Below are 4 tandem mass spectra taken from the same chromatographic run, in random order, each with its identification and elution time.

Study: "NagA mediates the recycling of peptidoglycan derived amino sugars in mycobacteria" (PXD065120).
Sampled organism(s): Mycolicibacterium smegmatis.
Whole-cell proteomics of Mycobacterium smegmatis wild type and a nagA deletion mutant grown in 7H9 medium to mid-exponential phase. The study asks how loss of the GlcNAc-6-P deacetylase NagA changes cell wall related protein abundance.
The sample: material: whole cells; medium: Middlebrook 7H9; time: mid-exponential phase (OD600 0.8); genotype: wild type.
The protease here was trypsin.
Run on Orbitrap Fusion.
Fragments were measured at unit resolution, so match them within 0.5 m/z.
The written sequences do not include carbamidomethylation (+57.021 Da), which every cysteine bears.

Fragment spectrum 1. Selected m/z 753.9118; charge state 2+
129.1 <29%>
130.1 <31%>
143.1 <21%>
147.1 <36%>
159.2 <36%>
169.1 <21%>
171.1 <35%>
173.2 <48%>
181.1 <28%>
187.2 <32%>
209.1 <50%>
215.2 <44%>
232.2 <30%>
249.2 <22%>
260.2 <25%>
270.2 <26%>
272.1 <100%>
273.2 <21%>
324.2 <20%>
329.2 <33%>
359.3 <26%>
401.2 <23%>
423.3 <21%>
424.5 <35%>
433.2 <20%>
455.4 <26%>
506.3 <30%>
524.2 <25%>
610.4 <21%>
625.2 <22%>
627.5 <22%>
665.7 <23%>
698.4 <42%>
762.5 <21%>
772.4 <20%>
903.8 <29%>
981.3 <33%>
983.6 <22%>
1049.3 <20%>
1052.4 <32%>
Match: HADVTPELDAVVLK
Confidence: 99%
Explained peaks: 129.1 y1-H2O, 130.1 y1-NH3, 147.1 y1, 181.1 a2, 209.1 b2, 260.2 y2, 324.2 b3, 359.3 y3, 423.3 b4, 506.3 b5-H2O, 524.2 b5, 983.6 y9
RT: 58.6 min

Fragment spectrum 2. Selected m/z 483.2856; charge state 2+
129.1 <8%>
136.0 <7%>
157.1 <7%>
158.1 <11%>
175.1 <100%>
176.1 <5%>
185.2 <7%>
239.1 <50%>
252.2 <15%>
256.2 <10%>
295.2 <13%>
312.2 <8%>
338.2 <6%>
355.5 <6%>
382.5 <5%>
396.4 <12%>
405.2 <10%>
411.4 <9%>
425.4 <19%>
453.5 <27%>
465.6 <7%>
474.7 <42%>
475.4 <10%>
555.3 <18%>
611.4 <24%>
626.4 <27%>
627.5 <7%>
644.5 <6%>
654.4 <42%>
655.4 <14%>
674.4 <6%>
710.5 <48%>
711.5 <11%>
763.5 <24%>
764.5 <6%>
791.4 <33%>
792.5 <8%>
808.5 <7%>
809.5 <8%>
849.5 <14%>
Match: VRVEAVHR
Confidence: 99%
Explained peaks: 157.1 y1-H2O, 158.1 y1-NH3, 175.1 y1, 239.1 b2-NH3, 256.2 b2, 295.2 y2-NH3, 312.2 y2, 338.2 b3-NH3, 396.4 b7++, 411.4 y3, 474.7 p-H2O++, 555.3 b5, 611.4 y5, 626.4 a6, 654.4 b6, 655.4 b6 13C, 710.5 y6, 711.5 y6 13C, 763.5 a7, 791.4 b7, 792.5 b7 13C, 849.5 y7-NH3
RT: 19.8 min

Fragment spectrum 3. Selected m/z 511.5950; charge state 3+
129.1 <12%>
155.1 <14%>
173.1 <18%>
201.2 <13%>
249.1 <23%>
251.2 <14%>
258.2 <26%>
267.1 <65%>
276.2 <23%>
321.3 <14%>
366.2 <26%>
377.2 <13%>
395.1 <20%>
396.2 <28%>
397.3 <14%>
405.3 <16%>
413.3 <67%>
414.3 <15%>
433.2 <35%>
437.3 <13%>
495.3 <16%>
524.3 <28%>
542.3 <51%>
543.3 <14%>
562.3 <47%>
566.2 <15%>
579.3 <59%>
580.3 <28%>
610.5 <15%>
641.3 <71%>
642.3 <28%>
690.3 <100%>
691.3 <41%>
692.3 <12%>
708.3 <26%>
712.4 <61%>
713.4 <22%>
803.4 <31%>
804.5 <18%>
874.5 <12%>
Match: EALHEQLAVEHEK
Confidence: 99%
Explained peaks: 129.1 y1-H2O, 173.1 a2, 201.2 b2, 258.2 y2-H2O, 276.2 y2, 321.3 y5++, 395.1 y3-H2O, 413.3 y3, 414.3 y3 13C, 433.2 b4-H2O, 524.3 y4-H2O, 542.3 y4, 543.3 y4 13C, 562.3 b5-H2O, 610.5 y10++, 641.3 y5, 642.3 y5 13C, 690.3 b6-H2O, 691.3 b6-H2O 13C, 708.3 b6, 712.4 y6, 713.4 y6 13C, 803.4 b7-H2O, 804.5 b7-H2O 13C, 874.5 b8-H2O
RT: 24.2 min

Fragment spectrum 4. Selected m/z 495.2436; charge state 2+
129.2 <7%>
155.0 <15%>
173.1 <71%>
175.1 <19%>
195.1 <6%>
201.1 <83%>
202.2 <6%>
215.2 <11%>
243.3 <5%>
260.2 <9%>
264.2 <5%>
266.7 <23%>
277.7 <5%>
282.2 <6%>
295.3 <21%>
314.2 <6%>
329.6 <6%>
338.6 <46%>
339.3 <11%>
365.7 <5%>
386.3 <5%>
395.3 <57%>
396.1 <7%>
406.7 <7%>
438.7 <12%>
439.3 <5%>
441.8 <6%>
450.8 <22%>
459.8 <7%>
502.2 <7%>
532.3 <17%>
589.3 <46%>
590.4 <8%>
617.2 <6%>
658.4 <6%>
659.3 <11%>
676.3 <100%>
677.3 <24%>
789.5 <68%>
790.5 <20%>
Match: AELSGHGYR
Confidence: 99%
Explained peaks: 173.1 a2, 175.1 y1, 201.1 b2, 266.7 y4++, 295.3 y5++, 314.2 b3, 338.6 y6++, 395.3 y3, 396.1 y3 13C, 450.8 y8-H2O++, 459.8 y8++, 532.3 y4, 589.3 y5, 590.4 y5 13C, 658.4 y6-H2O, 659.3 y6-NH3, 676.3 y6, 677.3 y6 13C, 789.5 y7, 790.5 y7 13C
RT: 20.6 min